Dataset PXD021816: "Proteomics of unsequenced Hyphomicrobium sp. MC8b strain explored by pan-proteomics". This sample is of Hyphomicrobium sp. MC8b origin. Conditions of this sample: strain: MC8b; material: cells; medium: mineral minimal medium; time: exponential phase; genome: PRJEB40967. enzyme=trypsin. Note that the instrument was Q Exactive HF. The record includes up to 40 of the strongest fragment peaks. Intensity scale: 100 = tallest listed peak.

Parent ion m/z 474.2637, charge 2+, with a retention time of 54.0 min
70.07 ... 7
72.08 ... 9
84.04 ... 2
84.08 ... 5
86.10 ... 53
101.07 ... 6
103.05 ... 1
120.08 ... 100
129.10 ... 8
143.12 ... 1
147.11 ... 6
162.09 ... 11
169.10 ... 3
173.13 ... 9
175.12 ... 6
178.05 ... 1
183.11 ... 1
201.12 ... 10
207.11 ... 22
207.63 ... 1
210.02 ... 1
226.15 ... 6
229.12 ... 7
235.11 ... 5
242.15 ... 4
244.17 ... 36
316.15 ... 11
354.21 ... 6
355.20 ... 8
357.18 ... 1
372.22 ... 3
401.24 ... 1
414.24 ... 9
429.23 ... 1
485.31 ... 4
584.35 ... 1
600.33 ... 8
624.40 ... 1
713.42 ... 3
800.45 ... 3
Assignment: FSIDIQPK
Assignment confidence: 0.99
Also possible: none found
Mods: none
Theoretical neutral mass: 946.5124 Da
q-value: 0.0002
Protein match: Extracellular ligand-binding receptor (HYPDE_41128, N0B8E6)
Order not shown by the fragments: none
Ion assignments:
70.07 ... 7 [imm P]
72.08 ... 9 [none]
84.04 ... 2 [imm Q-NH3]
84.08 ... 5 [imm K-NH3]
86.10 ... 53 [imm L/I]
101.07 ... 6 [imm Q]
103.05 ... 1 [none]
120.08 ... 100 [imm F]
129.10 ... 8 [y1-H2O]
143.12 ... 1 [none]
147.11 ... 6 [y1]
162.09 ... 11 [none]
169.10 ... 3 [none]
173.13 ... 9 [internal SI-CO]
175.12 ... 6 [none]
178.05 ... 1 [none]
183.11 ... 1 [internal SI-H2O]
201.12 ... 10 [internal SI]
207.11 ... 22 [a2]
207.63 ... 1 [none]
210.02 ... 1 [none]
226.15 ... 6 [y2-H2O]
229.12 ... 7 [internal ID]
235.11 ... 5 [b2]
242.15 ... 4 [internal IQ]
244.17 ... 36 [y2]
316.15 ... 11 [internal SID]
354.21 ... 6 [y3-H2O]
355.20 ... 8 [y3-NH3]
357.18 ... 1 [internal DIQ]
372.22 ... 3 [y3]
401.24 ... 1 [none]
414.24 ... 9 [none]
429.23 ... 1 [internal SIDI]
485.31 ... 4 [y4]
584.35 ... 1 [none]
600.33 ... 8 [y5]
624.40 ... 1 [none]
713.42 ... 3 [y6]
800.45 ... 3 [y7]